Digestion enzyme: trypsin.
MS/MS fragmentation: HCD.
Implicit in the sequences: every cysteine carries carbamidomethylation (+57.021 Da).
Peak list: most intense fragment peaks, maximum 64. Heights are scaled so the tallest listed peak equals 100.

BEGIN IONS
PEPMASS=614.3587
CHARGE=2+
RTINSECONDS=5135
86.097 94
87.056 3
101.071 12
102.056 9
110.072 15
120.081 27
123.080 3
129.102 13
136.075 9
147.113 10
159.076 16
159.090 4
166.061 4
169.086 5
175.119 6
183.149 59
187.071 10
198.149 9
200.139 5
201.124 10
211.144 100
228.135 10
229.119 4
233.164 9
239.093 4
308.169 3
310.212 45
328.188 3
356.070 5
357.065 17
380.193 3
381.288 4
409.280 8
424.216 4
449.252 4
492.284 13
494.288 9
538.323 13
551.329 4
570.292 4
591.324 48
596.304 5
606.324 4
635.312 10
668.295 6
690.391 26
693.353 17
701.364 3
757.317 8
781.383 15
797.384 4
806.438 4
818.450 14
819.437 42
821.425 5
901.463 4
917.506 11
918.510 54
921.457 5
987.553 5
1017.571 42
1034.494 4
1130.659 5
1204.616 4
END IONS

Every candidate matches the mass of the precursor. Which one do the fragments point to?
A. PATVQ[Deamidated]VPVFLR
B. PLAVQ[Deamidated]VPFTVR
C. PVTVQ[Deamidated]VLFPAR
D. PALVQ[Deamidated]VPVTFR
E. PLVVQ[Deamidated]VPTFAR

E

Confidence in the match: 0.99
Assignments: 86.097 Imm-L/I; 120.081 Imm-F; 175.119 y1; 183.149 a2; 201.124 int VQ[Deamidated]-CO; 211.144 b2; 229.119 int VQ[Deamidated]; 310.212 b3; 328.188 int VVQ[Deamidated]; 381.288 a4; 409.280 b4; 538.323 b5; 591.324 y5; 690.391 y6; 819.437 y7; 918.510 y8; 1017.571 y9; 1130.659 y10